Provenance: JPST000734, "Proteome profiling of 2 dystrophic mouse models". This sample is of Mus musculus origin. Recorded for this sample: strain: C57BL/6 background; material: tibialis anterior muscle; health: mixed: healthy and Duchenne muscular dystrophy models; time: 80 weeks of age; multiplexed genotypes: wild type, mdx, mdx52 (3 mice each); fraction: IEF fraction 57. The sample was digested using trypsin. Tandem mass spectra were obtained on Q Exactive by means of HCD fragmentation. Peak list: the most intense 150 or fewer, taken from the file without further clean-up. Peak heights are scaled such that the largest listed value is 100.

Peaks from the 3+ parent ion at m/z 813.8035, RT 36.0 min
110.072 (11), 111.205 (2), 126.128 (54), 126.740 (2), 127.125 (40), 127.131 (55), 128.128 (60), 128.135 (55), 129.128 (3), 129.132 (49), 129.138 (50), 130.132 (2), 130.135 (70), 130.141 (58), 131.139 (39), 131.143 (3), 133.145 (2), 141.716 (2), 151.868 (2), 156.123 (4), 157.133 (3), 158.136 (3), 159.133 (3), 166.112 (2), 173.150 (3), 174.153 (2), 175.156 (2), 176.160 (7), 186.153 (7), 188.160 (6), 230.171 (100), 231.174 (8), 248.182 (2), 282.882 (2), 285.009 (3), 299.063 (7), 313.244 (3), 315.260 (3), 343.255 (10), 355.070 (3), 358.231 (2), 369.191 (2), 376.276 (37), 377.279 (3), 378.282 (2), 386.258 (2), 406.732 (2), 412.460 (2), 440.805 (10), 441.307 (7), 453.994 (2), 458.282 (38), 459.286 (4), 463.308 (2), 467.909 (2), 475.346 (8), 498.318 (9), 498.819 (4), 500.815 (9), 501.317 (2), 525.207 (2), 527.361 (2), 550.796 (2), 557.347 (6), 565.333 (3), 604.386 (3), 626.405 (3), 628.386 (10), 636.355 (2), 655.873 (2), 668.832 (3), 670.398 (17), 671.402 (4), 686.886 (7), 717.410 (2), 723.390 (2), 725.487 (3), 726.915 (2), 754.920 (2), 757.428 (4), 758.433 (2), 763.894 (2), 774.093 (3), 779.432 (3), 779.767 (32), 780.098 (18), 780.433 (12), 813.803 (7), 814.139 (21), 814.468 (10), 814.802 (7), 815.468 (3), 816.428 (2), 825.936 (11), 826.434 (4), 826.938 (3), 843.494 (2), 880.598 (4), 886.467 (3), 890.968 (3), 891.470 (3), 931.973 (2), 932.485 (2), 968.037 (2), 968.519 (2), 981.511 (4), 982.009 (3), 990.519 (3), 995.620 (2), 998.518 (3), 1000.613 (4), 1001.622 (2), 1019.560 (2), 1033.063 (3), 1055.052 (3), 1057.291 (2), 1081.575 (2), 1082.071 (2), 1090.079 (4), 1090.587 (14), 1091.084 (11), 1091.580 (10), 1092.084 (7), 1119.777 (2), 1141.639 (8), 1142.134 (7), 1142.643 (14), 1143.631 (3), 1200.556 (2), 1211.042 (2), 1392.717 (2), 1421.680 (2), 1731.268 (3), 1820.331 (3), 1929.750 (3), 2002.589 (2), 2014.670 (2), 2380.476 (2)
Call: (tmt)-QGK(tmt)LDEAEDDFK(tmt)K(tmt)
P(correct): 0.95
Modifications: a TMT 6/10/11-plex tag on the N-terminus, a TMT 6/10/11-plex tag on K3, a TMT 6/10/11-plex tag on K12 and a TMT 6/10/11-plex tag on K13
Molecular formula: C97[13C]16H183N21[15N]4O33
Calculated monoisotopic mass: 2438.3828 Da
Mass error: +2.4 ppm
Explained intensity: 61%
Backbone bonds with an ion: 6 of 12
From protein: DnaJ homolog subfamily C member 3 (Dnajc3, Q91YW3)
Neutral mass: 2438.389 Da
Annotation: 126.128 tag reporter, 127.125 tag reporter, 127.131 tag reporter, 128.128 tag reporter, 128.135 tag reporter, 129.128 tag reporter, 129.132 tag reporter, 129.138 tag reporter, 130.132 tag reporter, 130.135 tag reporter, 130.141 tag reporter, 131.139 tag reporter, 131.143 tag reporter, 230.171 tag ion, 231.174 tag ion isotope, 358.231 b1, 376.276 y1, 377.279 y1 isotope, 440.805 y3++, 441.307 y3++ isotope, 498.318 y4++, 498.819 y4++ isotope, 500.815 b5++, 501.317 b5++ isotope, 565.333 b6++, 655.873 y7++, 813.803 prec+++, 825.936 y10-NH3++, 826.434 y10-NH3++ isotope, 826.938 y10-NH3++ 2nd isotope, 880.598 y3, 995.620 y4, 1000.613 b5, 1001.622 b5 isotope, 1033.063 y12-NH3++